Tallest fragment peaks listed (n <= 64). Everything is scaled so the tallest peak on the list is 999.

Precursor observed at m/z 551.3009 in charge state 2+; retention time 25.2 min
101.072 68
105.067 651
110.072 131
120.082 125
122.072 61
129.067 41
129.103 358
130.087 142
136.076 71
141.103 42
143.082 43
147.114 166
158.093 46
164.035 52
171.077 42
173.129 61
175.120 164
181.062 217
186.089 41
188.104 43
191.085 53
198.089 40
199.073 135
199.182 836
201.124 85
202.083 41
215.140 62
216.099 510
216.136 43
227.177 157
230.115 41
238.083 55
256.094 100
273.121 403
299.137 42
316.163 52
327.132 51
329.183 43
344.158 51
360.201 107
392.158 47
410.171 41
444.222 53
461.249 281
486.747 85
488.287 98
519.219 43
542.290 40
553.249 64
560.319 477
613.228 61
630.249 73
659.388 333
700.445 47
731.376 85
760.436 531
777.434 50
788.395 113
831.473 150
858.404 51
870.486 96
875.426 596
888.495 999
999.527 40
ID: IISGGADNQVK
Certainty: confident
Mods: none | Error: +4.2 ppm | Explained intensity: 28% | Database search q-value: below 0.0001 | Precursor neutral mass: 1100.587 Da
Identified fragments: 199.182 [a2], 875.426 [y9], 129.103 [y1-H2O], 147.114 [y1], 227.177 [b2], 130.087 [y1-NH3], 788.395 [y8], 488.287 [y4], 731.376 [y7], 101.072 [imm(Q)], 858.404 [y9-NH3], 202.083 [SGG internal], 186.089 [GGA internal]
Further peaks fit a co-eluting peptide: SQGATVVTGGAR/2 at m/z 552.30, with 175.120 [y1], 216.099 [b2], 273.121 [b3], 344.158 [b4], 360.201 [y4], 461.249 [y5], 560.319 [y6], 659.388 [y7], 760.436 [y8], 831.473 [y9], 888.495 [y10]

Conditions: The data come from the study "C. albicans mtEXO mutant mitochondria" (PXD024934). Taxon: Candida albicans. The sample: material: isolated mitochondria; extract: FASP trypsin digest. Digestion enzyme: trypsin. Instrument = LTQ Orbitrap Elite; fragmentation = HCD.